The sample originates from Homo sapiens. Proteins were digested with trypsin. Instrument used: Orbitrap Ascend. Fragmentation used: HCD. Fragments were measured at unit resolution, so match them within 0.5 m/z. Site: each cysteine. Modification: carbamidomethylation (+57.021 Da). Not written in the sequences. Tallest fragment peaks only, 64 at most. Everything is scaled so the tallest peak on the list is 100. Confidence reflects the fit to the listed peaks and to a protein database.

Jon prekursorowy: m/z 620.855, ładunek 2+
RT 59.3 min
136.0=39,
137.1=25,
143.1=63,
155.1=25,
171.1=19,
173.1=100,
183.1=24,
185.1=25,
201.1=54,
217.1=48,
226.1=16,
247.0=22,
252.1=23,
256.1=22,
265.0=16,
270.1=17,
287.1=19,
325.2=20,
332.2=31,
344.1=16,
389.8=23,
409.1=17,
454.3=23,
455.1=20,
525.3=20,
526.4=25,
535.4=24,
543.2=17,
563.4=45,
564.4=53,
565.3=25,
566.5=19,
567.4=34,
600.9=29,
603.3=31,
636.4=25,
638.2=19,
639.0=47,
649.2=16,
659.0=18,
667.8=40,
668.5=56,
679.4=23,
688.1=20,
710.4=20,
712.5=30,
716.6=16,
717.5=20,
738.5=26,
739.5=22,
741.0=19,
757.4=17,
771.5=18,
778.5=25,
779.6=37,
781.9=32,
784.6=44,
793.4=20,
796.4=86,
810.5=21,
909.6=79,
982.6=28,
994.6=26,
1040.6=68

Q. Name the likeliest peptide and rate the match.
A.
#1 SLMIQTLEAVK[Label:13C(6)15N(2)] (0.99)

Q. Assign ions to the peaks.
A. [(155.1, "y1"), (173.1, "a2"), (183.1, "b2-H2O"), (201.1, "b2"), (325.2, "y3"), (332.2, "b3"), (454.3, "y4"), (567.4, "y5"), (668.5, "y6"), (796.4, "y7"), (909.6, "y8"), (1040.6, "y9")]

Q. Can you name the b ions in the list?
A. b2 and b3.

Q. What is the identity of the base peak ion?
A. The signal at m/z 173.1 corresponds to a2, namely the first 2 residues (SL), charge 1+, minus CO.

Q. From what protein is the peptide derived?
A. Small ribosomal subunit protein uS7m (MRPS7, Q9Y2R9), residues 109 to 119.